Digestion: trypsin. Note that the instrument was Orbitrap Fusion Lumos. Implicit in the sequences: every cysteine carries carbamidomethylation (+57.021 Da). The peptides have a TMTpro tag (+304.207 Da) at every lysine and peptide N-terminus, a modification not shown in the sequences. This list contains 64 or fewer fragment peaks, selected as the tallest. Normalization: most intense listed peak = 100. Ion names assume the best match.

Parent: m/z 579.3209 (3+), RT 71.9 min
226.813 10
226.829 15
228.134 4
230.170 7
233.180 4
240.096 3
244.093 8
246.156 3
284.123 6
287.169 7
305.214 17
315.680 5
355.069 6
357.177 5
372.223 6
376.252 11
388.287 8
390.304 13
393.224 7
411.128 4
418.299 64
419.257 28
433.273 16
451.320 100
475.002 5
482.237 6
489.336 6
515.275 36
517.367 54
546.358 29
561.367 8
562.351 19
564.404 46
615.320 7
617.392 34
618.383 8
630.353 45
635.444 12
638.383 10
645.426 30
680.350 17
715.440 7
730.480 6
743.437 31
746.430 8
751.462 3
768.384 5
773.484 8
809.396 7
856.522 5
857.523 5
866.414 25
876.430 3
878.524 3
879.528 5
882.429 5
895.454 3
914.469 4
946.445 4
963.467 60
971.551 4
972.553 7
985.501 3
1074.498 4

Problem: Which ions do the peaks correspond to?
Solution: [(418.30, "b1"), (963.47, "y8"), (517.37, "b2"), (645.43, "b3"), (866.41, "y7"), (680.35, "y5"), (305.21, "intact tag"), (390.30, "a1"), (773.48, "b4"), (809.40, "y6"), (393.22, "y3"), (284.12, "internal PGE"), (482.24, "y8²⁺"), (1074.50, "y9-NH3"), (946.45, "y8-NH3"), (246.16, "y2")]

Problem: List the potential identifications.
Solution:
1. IVQQPGETWFAR (confidence 0.99)
Another precursor seems to contribute: NPGGLLDQAIK [z=3] - y1 451.32, y2 564.40, b4 630.35, y3 635.44, b5 743.44, b6 856.52, y5 878.52, b7 971.55